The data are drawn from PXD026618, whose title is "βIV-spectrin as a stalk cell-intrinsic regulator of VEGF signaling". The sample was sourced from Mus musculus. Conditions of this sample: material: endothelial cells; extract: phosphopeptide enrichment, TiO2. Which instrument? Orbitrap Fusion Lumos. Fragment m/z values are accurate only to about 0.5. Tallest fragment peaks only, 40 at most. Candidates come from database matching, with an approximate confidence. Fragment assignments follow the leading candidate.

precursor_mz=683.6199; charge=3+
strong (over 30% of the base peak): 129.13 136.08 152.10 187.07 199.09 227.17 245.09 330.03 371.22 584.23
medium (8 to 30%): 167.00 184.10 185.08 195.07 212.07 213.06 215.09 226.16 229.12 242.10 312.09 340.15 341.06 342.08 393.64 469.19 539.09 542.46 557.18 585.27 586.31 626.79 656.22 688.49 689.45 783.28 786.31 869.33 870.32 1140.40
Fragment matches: no ion series assigned
Best match: unassigned
Precursor neutral mass: 2047.838 Da